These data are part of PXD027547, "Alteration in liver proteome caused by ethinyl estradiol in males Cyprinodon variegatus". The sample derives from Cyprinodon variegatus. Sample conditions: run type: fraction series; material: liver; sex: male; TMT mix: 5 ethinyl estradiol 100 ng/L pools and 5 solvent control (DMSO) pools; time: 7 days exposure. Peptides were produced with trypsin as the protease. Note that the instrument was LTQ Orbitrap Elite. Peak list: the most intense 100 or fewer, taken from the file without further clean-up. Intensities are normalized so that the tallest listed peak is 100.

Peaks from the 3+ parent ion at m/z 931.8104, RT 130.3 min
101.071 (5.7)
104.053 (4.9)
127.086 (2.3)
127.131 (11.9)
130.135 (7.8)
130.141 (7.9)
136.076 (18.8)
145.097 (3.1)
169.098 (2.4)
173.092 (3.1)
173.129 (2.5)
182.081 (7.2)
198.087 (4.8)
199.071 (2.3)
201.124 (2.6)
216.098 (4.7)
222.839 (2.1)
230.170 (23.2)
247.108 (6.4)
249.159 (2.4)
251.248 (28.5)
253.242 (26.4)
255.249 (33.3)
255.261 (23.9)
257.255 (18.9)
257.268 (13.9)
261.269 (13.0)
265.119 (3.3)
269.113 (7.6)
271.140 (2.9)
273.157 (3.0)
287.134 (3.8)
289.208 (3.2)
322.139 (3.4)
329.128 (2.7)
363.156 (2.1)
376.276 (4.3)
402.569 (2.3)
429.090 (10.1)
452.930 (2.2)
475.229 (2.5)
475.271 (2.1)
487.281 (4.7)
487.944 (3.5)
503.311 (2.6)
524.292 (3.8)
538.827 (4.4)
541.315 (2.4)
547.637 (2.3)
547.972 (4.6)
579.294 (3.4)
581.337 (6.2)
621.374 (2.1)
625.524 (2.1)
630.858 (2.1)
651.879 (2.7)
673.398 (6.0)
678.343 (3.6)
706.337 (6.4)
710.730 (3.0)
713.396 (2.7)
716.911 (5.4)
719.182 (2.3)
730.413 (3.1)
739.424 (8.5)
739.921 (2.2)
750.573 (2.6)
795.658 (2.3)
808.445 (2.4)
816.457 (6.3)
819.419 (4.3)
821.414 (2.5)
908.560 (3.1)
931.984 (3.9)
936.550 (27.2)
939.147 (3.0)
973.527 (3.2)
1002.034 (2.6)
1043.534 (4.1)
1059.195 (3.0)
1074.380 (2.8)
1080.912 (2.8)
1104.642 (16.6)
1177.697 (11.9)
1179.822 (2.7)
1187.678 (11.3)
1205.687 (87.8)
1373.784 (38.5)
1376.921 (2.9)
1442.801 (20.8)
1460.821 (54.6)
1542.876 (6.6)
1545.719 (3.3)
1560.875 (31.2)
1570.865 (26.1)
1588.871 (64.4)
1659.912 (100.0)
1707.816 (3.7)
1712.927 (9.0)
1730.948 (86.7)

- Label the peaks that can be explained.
  1659.912 b12
1205.687 b7
1730.948 b13
1588.871 b11
1460.821 b10
1373.784 b9
1560.875 a11
936.550 b4
1570.865 b11-H2O
230.170 whole tag
1442.801 b10-H2O
136.076 Imm-Y
1104.642 b6
127.131 reporter ion
1177.697 a7
1187.678 b7-H2O
1712.927 b13-H2O
130.141 reporter ion
130.135 reporter ion
269.113 y2
182.081 y1
247.108 YT-H2O internal
101.071 Imm-Q
104.053 Imm-M
198.087 SQ-H2O internal
216.098 SQ internal
287.134 ASQ internal
322.139 y3-H2O
579.294 b3
265.119 YT internal
908.560 a4
173.092 AT internal
145.097 AT-CO internal
271.140 QAA internal
651.879 b8++
201.124 SL internal
173.129 SL-CO internal
169.098 PA internal

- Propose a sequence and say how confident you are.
  - [TMT6plex]-GEYK[TMT6plex]PATPASQAAMQSLYTASY (confidence 0.99)

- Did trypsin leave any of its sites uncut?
  No missed cleavages.

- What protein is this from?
  Fructose-bisphosphate aldolase (A0A3Q2EIU3), residues 342 to 363 (other genes whose proteins hold it: 1).

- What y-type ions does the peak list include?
  y1 and y2.

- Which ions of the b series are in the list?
  b3, b4, b6, b7, b8, b9, b10, b11, b12 and b13.